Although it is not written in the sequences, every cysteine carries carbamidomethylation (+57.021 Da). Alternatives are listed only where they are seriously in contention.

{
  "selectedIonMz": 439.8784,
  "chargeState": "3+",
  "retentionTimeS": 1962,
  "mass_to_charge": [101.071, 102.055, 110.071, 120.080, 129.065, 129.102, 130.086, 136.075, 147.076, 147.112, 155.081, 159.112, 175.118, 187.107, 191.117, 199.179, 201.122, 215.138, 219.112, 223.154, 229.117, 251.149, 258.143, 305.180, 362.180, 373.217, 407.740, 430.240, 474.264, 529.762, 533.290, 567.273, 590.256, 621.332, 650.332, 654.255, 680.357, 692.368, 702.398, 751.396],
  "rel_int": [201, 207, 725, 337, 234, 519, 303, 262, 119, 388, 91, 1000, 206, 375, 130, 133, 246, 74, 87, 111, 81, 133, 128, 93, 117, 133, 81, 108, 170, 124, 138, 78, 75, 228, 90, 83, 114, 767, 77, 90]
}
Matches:
1. HLEFSHEQYK - 0.90
Modifications: none
Chemical formula: C60H84N16O18
Monoisotopic mass: 1316.6149 Da
Precursor mass error: -1.2 ppm
Share of listed intensity explained: 40%
Protein's organism: Sparus aurata
Observed mass: 1316.613 Da
Stretches of unproven order: H1-L2, E3-H6, E7-Y9
Ion assignments: 101.071 imm. Q, 102.055 imm. E, 110.071 imm. H, 120.080 imm. F, 129.102 y1-H2O, 130.086 y1-NH3, 136.075 imm. Y, 147.076 y2-NH3²⁺, 147.112 y1, 223.154 a2, 251.149 b2, 362.180 b3-H2O, 567.273 y4

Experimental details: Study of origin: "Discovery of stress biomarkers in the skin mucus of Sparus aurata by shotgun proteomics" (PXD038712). Sample from Sparus aurata. The sample: material: skin mucus; treatment: hypoxia. For digestion, trypsin was used. Analysis was carried out on Q Exactive.